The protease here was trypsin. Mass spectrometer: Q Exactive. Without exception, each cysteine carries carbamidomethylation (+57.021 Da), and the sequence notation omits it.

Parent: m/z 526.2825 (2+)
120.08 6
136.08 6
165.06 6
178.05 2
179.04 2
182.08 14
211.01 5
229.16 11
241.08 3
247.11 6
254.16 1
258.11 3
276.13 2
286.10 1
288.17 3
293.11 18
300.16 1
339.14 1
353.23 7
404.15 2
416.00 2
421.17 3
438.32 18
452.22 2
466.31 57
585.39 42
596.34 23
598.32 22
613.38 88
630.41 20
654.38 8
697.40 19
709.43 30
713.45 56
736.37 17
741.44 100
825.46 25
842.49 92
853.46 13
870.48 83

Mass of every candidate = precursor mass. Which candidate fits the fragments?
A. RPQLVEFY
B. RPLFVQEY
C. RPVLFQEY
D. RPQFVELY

Selected: C, RPVLFQEY. b and y ions that find a matching peak: 3 for A, 5 for B, 7 for C and 3 for D.

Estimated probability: 0.99
Assignments:
| m/z | ion |
|---|---|
| 120.08 | F immonium |
| 136.08 | Y immonium |
| 182.08 | y1 |
| 254.16 | b2 |
| 258.11 | QE internal |
| 276.13 | FQ internal |
| 293.11 | y2-H2O |
| 353.23 | b3 |
| 421.17 | y3-H2O |
| 438.32 | a4 |
| 466.31 | b4 |
| 585.39 | a5 |
| 613.38 | b5 |
| 713.45 | a6 |
| 741.44 | b6 |
| 842.49 | a7 |
| 853.46 | b7-NH3 |
| 870.48 | b7 |